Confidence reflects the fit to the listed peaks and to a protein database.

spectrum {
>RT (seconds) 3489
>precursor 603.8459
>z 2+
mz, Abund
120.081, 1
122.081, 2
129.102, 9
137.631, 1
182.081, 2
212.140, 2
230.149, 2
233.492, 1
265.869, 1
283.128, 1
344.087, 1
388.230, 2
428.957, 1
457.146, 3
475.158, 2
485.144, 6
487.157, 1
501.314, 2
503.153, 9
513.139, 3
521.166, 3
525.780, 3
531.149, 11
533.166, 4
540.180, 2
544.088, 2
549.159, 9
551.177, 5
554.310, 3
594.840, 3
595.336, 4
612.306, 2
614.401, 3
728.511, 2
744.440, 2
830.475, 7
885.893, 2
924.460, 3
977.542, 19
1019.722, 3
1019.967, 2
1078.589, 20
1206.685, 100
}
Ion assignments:
imm F	120.081
b2-H2O	212.140
b2	230.149
y3	388.230
y4	501.314
parent-H2O++	594.840
parent-NH3++	595.336
y5	614.401
y7	830.475
y8	977.542
y9	1078.589
parent	1206.685
Call: KTFSEILNRV
P(correct): 99%
Monoisotopic mass: 1205.6768 Da
Precursor error: +0.4 ppm
Share of listed intensity explained: 62%
Bonds covered: 6 of 9
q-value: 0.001
Taxon: Homo sapiens
Order not fixed by the main ion series: S4-E5, N8-V10

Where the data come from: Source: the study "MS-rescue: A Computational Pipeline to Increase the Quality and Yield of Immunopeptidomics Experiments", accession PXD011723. Organism of origin: Homo sapiens. Experimental condition: strain: Jurkat; material: cells; health: T-cell acute lymphoblastic leukemia; treatment: lysis with sodium deoxycholate; dose: 0.25% (w/v); extract: HLA class I immunoprecipitation (W6/32); fraction: pooled even fractions. Protease: none. Run on Orbitrap Fusion Lumos.